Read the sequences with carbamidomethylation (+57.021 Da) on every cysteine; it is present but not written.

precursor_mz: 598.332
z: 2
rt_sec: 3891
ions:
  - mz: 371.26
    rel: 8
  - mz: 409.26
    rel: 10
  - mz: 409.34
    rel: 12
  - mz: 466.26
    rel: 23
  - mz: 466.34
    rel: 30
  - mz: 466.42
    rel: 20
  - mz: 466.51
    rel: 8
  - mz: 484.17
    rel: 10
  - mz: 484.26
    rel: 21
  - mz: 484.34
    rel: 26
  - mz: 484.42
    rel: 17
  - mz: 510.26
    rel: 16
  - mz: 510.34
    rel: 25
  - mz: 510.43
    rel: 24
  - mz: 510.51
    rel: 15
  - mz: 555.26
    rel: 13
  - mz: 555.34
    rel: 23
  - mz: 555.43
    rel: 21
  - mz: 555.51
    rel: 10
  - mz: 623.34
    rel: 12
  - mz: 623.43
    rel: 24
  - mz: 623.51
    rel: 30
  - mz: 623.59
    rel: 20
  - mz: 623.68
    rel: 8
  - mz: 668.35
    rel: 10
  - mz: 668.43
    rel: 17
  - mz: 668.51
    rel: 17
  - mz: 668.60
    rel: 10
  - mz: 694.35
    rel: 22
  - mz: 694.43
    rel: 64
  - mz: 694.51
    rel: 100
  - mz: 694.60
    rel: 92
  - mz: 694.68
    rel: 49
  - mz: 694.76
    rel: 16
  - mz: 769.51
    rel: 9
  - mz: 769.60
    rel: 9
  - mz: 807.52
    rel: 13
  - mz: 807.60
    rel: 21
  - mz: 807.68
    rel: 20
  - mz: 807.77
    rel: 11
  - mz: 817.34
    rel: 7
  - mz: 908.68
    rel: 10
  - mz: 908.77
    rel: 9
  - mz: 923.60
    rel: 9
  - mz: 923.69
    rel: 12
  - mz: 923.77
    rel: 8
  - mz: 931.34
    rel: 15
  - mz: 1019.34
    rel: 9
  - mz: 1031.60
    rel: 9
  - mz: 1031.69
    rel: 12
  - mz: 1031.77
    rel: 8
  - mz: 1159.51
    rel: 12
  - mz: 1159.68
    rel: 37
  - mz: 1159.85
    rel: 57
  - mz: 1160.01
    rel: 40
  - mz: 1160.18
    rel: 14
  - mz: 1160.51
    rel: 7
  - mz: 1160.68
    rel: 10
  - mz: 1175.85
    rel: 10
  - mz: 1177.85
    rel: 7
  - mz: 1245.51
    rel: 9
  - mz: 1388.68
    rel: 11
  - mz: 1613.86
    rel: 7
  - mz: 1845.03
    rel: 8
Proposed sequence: ESATIALTYVK (prob. 0.90)
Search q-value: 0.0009
Labelled peaks: [(409.34, "y3"), (510.34, "y4"), (623.51, "y5"), (694.51, "y6"), (807.60, "y7"), (908.68, "y8"), (371.26, "b4-H2O"), (484.34, "b5-H2O"), (555.34, "b6-H2O"), (668.43, "b7-H2O"), (769.60, "b8-H2O"), (1031.69, "b10-H2O")]

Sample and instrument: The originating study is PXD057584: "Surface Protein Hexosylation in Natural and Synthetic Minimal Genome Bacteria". The study covers Mycoplasmoides genitalium G37 and Mycoplasma mycoides subsp. capri str. GM12. The sample was digested using trypsin. Acquired on LTQ Orbitrap Velos Pro. Fragments were measured at unit resolution, so match them within 0.5 m/z.